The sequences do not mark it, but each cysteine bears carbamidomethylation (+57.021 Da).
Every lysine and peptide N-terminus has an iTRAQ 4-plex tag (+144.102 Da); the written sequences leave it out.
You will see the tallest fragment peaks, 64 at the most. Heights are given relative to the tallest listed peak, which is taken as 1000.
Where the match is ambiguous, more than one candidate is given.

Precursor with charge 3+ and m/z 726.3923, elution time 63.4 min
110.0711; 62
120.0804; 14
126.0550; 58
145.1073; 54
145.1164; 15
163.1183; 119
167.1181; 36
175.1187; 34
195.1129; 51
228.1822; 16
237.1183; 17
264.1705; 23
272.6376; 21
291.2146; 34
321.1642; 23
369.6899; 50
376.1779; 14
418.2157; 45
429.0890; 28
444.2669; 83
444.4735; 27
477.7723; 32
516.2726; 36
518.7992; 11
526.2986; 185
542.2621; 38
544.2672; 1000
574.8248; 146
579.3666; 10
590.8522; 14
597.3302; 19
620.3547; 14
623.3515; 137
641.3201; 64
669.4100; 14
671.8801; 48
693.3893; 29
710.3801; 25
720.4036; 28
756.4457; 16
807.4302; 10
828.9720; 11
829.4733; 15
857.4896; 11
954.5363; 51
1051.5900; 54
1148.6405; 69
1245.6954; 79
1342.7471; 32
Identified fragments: {"175.1187": "y1 +R", "669.4100": "y7", "857.4896": "y9 +TS", "954.5363": "y10 +P", "477.7723": "y10(2+)", "1051.5900": "y11 +P", "526.2986": "y11(2+)", "1148.6405": "y12 +P", "574.8248": "y12(2+)", "1245.6954": "y13 +P", "623.3515": "y13(2+)", "1342.7471": "y14 +P", "671.8801": "y14(2+)", "720.4036": "y15(2+) +P", "376.1779": "b2 +CA", "544.2672": "b4 +PA", "641.3201": "b5 +P", "516.2726": "a4", "167.1181": "internal-PP-CO", "195.1129": "internal-PP"}
Proposed peptides:
1) CAPAPPPPPPPPTSGPIGGLR	secure
Modifications: only the fixed ones; Molecular formula: C96[13C]3H157N26[15N]O26S; Calculated monoisotopic mass: 2176.1585 Da; Bond coverage: 12 of 20; From protein: Nucleosome-remodeling factor subunit BPTF (BPTF, Q12830); Organism: Homo sapiens

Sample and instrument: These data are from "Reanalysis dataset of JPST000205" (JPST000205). Sample species: Homo sapiens. The sample: strain: HCT116; material: cells; health: colorectal cancer; itraq mix: metastatic clone (116, 117) vs non-metastatic parent clone (114, 115). Digestion of the proteins employed trypsin. What were the spectra measured on? LTQ Orbitrap Velos.